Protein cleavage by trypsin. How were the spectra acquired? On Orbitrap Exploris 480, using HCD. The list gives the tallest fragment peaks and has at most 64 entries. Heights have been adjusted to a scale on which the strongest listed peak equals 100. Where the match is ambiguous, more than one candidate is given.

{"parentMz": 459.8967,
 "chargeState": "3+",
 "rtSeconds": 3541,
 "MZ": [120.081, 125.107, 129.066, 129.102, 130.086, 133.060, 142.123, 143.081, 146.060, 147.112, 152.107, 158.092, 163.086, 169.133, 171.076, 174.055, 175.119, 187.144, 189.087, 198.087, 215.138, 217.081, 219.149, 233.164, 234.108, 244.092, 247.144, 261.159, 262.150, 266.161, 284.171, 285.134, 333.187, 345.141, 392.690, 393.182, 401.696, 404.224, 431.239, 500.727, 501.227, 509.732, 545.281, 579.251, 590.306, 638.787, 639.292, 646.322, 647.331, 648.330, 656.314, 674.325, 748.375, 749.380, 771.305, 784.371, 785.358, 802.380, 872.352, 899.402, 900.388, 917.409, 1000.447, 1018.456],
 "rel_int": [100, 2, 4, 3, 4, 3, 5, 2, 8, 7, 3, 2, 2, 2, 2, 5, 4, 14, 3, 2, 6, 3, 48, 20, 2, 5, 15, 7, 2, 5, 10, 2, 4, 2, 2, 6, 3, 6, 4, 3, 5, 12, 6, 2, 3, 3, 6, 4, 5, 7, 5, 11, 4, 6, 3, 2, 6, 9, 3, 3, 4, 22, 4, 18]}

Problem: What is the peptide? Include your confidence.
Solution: VFLTN[Deamidated]QENFHK (confidence 0.99)

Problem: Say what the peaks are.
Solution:
120.081	immonium F
129.102	y1-H2O
130.086	y1-NH3
147.112	y1
187.144	int LT-CO
189.087	int TN[Deamidated]-CO
215.138	int LT
217.081	int TN[Deamidated]
219.149	a2
233.164	int FL-CO
244.092	int N[Deamidated]Q
247.144	b2
261.159	int FL
266.161	y2-H2O
284.171	y2
285.134	int FH
345.141	int TN[Deamidated]Q
392.690	y6-H2O++
393.182	y6-NH3++
401.696	y6++
431.239	y3
500.727	y8-H2O++
509.732	y8++
545.281	y4
656.314	y5-H2O
674.325	y5
784.371	y6-H2O
785.358	y6-NH3
802.380	y6
899.402	y7-H2O
900.388	y7-NH3
917.409	y7
1000.447	y8-H2O
1018.456	y8

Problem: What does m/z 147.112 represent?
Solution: The signal at m/z 147.112 is annotated y1: the last residue (K), charge 1+.

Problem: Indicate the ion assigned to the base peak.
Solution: The ion immonium F gives the peak at m/z 120.081; it corresponds to the immonium ion of phenylalanine.